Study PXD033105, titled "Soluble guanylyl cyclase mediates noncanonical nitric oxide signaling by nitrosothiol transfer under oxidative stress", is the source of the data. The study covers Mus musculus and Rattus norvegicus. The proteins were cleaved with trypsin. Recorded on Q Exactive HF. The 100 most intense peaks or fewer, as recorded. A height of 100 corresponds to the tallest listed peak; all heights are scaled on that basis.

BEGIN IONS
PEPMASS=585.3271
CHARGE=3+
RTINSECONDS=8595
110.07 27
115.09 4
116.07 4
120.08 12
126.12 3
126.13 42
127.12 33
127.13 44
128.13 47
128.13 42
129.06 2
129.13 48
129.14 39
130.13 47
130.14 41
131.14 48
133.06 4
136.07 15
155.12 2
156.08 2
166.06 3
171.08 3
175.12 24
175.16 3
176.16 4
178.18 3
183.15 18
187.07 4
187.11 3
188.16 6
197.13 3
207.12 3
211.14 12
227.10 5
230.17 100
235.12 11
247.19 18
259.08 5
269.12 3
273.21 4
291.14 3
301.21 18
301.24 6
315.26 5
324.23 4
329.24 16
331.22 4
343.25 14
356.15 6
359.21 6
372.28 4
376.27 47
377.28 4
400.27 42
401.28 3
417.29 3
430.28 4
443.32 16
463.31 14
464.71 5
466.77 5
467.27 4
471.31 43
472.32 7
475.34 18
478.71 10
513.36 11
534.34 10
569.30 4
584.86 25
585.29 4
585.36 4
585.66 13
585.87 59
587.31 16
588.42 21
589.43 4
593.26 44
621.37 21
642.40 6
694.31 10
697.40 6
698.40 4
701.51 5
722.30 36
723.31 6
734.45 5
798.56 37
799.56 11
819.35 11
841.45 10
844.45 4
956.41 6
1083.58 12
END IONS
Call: [+229.1629]-VC[+45.9877]DEPHPLLVK[+229.1629]
Conf.: 99%
Other possibilities: none
Mods: a TMT 6/10/11-plex tag on the N-terminus, methylthio (MMTS) blocking on C2 and a TMT 6/10/11-plex tag on K11; Elemental formula: C73[13C]8H134N16[15N]2O20S2; Precursor error: -4.4 ppm; Backbone bonds with an ion: 9 of 10; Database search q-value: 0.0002; Observed mass: 1752.959 Da
Annotated peaks: 230.17 -> intact tag | 131.14 -> reporter | 129.13 -> reporter | 130.13 -> reporter | 128.13 -> reporter | 376.27 -> y1 | 127.13 -> reporter | 593.26 -> b3 | 128.13 -> reporter | 126.13 -> reporter | 130.14 -> reporter | 129.14 -> reporter | 798.56 -> y5 | 722.30 -> b4 | 127.12 -> reporter | 110.07 -> immonium H | 588.42 -> y3 | 475.34 -> y2 | 329.24 -> b1 | 799.56 -> y5 iso1 | 819.35 -> b5 | 478.71 -> b6^2 | 694.31 -> a4 | 956.41 -> b6 | 301.24 -> a1 | 723.31 -> b4 iso1 | 701.51 -> y4 | 377.28 -> y1 iso1 | 324.23 -> int PLL | 589.43 -> y3 iso1 | 126.12 -> reporter